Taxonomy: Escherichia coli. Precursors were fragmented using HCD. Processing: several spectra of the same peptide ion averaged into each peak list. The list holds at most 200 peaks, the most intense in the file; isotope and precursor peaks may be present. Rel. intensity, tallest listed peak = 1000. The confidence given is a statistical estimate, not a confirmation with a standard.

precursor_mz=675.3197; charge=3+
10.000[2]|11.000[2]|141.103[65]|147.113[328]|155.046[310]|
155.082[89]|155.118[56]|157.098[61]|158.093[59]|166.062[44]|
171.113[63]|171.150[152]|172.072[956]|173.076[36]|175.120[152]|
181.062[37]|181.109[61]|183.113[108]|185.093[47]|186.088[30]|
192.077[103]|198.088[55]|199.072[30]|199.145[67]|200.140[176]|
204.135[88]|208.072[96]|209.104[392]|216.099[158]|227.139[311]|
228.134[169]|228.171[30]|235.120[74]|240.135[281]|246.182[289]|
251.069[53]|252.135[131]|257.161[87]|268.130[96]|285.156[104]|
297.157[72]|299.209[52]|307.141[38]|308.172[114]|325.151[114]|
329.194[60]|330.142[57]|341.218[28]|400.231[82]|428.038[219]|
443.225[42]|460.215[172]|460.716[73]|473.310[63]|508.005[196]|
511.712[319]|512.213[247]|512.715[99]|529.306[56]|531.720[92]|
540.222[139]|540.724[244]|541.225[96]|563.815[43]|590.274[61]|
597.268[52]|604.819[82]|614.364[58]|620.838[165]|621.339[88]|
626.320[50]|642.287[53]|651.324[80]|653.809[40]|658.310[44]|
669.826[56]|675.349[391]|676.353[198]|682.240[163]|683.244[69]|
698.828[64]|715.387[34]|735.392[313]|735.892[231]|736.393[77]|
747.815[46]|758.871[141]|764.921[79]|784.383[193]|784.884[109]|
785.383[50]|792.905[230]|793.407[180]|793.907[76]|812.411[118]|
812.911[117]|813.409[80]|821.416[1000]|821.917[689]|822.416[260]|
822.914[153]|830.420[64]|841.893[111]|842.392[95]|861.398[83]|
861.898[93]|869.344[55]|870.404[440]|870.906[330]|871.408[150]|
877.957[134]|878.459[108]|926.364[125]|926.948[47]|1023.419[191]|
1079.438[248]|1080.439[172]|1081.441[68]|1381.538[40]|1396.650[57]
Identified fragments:
821.416: y15-H3PO4++
172.072: b2
821.917: y15-H3PO4++ M+1
870.404: y15++
870.906: y15++ M+1
147.113: y1
735.392: y13-H3PO4++
155.046: b2-NH3
246.182: y2
822.416: y15-H3PO4++ M+2
735.892: y13-H3PO4++ M+1
792.905: y14-H3PO4++
784.383: y13++
793.407: y14-H3PO4++ M+1
200.140: internal NI-CO
228.134: internal NI
620.838: y11-H3PO4++
822.914: y15-H3PO4++ M+3
871.408: y15++ M+2
877.957: y16-H3PO4++
325.151: b4-NH3
841.893: y14++
784.884: y13++ M+1
878.459: y16-H3PO4++ M+1
285.156: b3
268.130: b3-NH3
842.392: y14++ M+1
861.898: y15-H2O++ M+1
621.339: y11-H3PO4++ M+1
257.161: a3
861.398: y15-H2O++
736.393: y13-H3PO4++ M+2
793.907: y14-H3PO4++ M+2
473.310: y4
171.113: internal IG
669.826: y11++
529.306: y9++
785.383: y13++ M+2
926.948: y16++
563.815: y10-H3PO4++
173.076: b2 M+1
228.171: y2-H2O
Proposed peptides:
1. GNIGDTQNS(+79.97)IRGEENIVK (confident)
Calculated monoisotopic mass: 2022.9372 Da | Bond coverage: 9 of 17 | Protein's organism: Escherichia coli